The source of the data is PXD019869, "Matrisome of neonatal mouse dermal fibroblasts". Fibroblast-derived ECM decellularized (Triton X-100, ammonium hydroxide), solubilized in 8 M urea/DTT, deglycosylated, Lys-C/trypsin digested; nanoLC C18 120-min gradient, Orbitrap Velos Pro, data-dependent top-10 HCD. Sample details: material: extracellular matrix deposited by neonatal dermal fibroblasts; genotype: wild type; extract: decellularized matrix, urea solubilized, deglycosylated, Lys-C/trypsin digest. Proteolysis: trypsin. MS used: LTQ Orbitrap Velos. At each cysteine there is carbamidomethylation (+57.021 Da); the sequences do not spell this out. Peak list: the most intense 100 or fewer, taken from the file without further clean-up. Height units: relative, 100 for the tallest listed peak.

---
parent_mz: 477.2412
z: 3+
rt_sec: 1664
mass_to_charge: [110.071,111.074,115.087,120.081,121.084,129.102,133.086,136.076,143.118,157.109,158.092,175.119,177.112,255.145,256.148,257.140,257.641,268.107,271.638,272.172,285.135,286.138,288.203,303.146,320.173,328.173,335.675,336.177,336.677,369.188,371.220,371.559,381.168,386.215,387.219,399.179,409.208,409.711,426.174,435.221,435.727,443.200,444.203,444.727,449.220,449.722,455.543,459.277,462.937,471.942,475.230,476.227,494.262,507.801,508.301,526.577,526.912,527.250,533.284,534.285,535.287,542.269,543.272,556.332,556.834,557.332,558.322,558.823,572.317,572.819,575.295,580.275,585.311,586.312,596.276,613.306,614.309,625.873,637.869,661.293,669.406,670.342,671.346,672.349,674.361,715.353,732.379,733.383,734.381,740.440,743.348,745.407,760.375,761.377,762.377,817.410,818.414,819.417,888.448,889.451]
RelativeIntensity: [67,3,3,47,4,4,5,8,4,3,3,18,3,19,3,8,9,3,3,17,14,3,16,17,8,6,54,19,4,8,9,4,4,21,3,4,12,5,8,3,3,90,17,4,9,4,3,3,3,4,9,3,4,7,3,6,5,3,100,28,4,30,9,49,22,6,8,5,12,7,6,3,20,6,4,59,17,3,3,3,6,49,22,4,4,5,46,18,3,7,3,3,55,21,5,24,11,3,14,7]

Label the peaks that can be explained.
175.12 = y1+ | 272.17 = y2+ | 386.22 = y3+ | 533.28 = y4+ | 670.34 = y5+ | 335.68 = y5++ | 817.41 = y6+ | 409.21 = y6++ | 888.45 = y7+ | 444.73 = y7++ | 494.26 = y8++ | 328.17 = b3+ | 443.20 = b4+ | 542.27 = b5+ | 271.64 = b5++ | 613.31 = b6+ | 760.38 = b7+ | 449.22 = b8++ | 157.11 = y1-H2O+ | 158.09 = y1-NH3+ | 255.15 = y2-NH3+ | 369.19 = y3-NH3+ | 426.17 = b4-NH3+ | 596.28 = b6-NH3+ | 743.35 = b7-NH3+ | 585.31 = a6+ | 732.38 = a7+ | 715.35 = precursor++ | 257.14 = int FH-CO | 285.14 = int FH | 286.14 = int DVA | 399.18 = int HFN | 110.07 = immonium H | 120.08 = immonium F | 111.07 = immonium H iso1 | 121.08 = immonium F iso1 | 256.15 = y2-NH3+ iso1 | 336.18 = y5++ iso1 | 336.68 = y5++ iso2 | 387.22 = y3+ iso1 | 409.71 = y6++ iso1 | 444.20 = b4+ iso1 | 449.72 = b8++ iso1 | 534.29 = y4+ iso1 | 535.29 = y4+ iso2 | 543.27 = b5+ iso1 | 586.31 = a6+ iso1 | 614.31 = b6+ iso1 | 671.35 = y5+ iso1 | 672.35 = y5+ iso2 | 733.38 = a7+ iso1 | 734.38 = a7+ iso2 | 761.38 = b7+ iso1 | 762.38 = b7+ iso2 | 818.41 = y6+ iso1 | 819.42 = y6+ iso2 | 889.45 = y7+ iso1

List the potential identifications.
1. RGNDVAFHFNPR, probability 99%